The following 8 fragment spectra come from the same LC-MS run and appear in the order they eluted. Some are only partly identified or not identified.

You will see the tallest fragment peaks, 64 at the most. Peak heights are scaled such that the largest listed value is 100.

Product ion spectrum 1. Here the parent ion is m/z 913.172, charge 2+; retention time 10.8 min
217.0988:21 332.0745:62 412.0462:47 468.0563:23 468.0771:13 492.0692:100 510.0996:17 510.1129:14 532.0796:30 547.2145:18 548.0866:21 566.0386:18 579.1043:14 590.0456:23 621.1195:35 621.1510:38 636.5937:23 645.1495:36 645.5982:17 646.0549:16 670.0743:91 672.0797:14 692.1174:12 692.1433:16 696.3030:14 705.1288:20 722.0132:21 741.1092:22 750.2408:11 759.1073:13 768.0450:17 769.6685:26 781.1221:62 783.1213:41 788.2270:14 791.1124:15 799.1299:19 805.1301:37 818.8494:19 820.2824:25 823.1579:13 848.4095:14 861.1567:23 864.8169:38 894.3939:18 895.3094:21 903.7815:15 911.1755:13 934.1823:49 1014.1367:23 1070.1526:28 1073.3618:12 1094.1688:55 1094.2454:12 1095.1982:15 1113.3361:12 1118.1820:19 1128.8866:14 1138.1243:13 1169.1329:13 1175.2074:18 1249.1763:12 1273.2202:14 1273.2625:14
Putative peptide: unknown

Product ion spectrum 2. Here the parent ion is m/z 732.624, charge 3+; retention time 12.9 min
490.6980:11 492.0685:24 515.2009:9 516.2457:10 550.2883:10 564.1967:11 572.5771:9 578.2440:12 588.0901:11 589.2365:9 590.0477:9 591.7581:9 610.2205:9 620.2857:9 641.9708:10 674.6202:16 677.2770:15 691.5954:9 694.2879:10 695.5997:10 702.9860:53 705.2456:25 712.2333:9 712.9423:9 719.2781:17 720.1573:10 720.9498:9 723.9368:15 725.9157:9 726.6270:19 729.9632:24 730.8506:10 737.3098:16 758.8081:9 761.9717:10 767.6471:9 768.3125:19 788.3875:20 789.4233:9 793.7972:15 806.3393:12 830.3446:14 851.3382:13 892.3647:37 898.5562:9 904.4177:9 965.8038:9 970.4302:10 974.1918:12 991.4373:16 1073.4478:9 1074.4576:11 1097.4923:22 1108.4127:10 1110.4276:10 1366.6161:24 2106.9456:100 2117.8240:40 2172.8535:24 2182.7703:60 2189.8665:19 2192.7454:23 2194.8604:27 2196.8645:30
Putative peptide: unidentified

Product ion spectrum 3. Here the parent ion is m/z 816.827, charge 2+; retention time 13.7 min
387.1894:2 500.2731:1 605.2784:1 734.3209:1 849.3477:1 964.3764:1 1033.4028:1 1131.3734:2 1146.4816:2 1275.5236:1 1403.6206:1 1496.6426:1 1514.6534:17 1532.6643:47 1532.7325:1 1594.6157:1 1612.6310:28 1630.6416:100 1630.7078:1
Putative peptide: none found

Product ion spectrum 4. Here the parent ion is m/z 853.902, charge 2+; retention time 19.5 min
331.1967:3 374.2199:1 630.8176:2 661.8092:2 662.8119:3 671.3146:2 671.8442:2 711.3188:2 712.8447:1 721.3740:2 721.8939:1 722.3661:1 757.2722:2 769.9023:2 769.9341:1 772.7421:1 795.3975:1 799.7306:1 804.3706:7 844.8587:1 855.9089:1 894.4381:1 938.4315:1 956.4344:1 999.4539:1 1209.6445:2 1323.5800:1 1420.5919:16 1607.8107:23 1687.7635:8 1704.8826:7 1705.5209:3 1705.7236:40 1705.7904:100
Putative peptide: not identified

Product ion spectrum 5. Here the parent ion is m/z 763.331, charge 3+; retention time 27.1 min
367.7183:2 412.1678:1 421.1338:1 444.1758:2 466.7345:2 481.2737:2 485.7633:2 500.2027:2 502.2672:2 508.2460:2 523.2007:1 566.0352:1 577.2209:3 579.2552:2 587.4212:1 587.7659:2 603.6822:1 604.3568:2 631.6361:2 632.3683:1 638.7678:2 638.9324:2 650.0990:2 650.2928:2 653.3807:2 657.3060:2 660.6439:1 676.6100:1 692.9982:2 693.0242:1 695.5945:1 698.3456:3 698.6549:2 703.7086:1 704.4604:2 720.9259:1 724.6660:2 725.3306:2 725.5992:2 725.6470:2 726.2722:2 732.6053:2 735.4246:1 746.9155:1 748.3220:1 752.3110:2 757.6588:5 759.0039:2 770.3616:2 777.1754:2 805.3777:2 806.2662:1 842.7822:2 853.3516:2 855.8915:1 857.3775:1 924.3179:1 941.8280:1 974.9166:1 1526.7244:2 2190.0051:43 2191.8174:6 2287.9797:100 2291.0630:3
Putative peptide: no confident match

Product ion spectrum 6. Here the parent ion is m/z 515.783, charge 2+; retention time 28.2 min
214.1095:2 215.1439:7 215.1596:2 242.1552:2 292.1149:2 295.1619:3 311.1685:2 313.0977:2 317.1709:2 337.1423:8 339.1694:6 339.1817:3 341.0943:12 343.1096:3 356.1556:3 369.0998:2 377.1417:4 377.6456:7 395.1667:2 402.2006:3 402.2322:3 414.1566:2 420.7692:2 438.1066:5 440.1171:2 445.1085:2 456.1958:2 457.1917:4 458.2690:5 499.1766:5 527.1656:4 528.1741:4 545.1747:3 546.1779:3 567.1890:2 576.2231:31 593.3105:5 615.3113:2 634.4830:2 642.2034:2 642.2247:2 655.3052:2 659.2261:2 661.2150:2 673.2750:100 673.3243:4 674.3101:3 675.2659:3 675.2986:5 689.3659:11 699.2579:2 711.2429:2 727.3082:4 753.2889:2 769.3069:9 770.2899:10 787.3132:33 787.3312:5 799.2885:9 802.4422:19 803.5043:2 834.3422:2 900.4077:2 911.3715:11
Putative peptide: DILIEHYK
ID confidence: weak
Peak assignments: y6 802.44, y5 689.37, y7++ 458.27

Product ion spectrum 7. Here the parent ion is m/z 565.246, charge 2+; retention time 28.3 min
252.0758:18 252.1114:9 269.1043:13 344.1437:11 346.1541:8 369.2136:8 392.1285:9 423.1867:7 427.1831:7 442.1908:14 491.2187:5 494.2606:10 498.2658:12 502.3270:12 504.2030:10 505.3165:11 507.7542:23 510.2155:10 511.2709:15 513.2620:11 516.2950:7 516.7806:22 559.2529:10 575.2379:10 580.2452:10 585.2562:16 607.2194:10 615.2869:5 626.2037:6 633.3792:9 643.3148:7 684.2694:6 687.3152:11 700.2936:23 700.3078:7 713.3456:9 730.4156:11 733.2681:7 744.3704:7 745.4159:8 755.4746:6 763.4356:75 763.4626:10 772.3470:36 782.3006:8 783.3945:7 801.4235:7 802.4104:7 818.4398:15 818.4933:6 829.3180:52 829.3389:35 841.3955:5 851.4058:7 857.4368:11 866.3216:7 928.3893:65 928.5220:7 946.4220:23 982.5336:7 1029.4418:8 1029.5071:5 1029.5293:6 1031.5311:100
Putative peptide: none found

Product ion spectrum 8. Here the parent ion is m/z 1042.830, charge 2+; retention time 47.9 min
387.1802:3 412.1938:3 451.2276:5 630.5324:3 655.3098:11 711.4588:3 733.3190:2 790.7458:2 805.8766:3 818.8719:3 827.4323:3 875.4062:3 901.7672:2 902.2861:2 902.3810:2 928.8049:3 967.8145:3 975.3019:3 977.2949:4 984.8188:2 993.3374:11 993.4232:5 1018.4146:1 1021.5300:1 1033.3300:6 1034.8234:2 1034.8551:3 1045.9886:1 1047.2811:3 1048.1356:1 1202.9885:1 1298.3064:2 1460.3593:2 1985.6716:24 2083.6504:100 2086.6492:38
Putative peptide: no confident match

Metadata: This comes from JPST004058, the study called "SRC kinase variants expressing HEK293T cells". Sample: Homo sapiens. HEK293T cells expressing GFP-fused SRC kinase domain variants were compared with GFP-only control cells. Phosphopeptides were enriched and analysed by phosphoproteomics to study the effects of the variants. Proteins were subjected to digestion with trypsin.